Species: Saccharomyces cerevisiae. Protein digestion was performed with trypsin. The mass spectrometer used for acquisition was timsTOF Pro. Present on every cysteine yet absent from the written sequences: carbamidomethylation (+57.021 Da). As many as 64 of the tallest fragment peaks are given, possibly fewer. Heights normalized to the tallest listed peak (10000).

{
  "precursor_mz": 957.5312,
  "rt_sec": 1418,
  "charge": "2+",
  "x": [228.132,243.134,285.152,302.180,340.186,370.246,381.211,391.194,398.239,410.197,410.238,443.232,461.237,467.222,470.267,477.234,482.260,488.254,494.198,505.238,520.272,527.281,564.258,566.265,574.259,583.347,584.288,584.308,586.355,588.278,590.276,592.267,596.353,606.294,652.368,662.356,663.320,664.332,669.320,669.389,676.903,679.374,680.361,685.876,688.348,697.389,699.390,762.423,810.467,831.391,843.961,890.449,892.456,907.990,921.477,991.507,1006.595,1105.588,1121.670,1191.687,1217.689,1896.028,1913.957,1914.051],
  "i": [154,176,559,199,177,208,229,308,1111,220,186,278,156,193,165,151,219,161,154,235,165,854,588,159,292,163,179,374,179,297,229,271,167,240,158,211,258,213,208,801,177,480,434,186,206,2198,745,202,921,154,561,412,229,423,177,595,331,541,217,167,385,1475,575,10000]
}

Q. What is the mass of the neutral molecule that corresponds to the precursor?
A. Neutral mass = 2 × (m/z − 1.00728) = 1913.048 Da.

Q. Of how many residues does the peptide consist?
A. The peptide has 18 residues.

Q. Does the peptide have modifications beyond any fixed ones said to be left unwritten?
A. No, none.

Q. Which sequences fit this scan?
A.
* VQGLEGIIITNIVSNSEK (0.99)

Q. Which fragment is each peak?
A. 477.23 (y(4)) | 564.26 (y(5)) | 663.32 (y(6)) | 890.45 (y(8)) | 991.51 (y(9)) | 1217.69 (y(11)) | 843.96 (y(16)++) | 907.99 (y(17)++) | 228.13 (b(2)) | 285.15 (b(3)) | 398.24 (b(4)) | 527.28 (b(5)) | 584.31 (b(6)) | 697.39 (b(7)) | 810.47 (b(8)) | 685.88 (y(13)-NH3++) | 381.21 (b(4)-NH3) | 679.37 (b(7)-H2O) | 680.36 (b(7)-NH3) | 1006.60 (b(10)-H2O) | 669.39 (a(7)) | 1914.05 (precursor)

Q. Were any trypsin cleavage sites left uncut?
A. There are none.

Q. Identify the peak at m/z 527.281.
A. m/z: 527.281 | Ion: b(5) | Description: the first 5 residues (VQGLE), charge 1+